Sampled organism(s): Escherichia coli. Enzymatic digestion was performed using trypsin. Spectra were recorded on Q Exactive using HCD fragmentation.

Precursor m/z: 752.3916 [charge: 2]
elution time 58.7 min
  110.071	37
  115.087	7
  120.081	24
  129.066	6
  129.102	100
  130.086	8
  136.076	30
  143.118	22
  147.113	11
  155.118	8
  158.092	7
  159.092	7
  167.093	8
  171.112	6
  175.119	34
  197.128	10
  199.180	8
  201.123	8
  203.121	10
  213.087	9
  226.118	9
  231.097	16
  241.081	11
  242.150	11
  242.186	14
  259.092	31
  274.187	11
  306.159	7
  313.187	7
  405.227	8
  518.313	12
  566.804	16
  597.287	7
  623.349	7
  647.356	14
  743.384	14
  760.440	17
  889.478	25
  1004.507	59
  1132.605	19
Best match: EELKDELEIVMR, probability 99%
Mods: none
Monoisotopic mass: 1502.7650 Da
Precursor error: +2.4 ppm
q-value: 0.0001
From protein: Phospho-2-dehydro-3-deoxyheptonate aldolase, Phe-sensitive (aroG, P0AB92)
Protein positions: 81-92
Species: Escherichia coli
Order taken from the database: none
Annotated peaks:
| m/z | ion |
|---|---|
| 1004.507 | y8 |
| 175.119 | y1 |
| 259.092 | b2 |
| 889.478 | y7 |
| 1132.605 | y9 |
| 760.440 | y6 |
| 231.097 | a2 |
| 566.804 | y9^2 |
| 242.186 | int LK |
| 743.384 | parent-H2O^2 |
| 647.356 | y5 |
| 518.313 | y4 |
| 241.081 | b2-H2O |
| 405.227 | y3 |
| 597.287 | b5-H2O |
| 158.092 | y1-NH3 |
| 623.349 | y10^2 |
| 306.159 | y2 |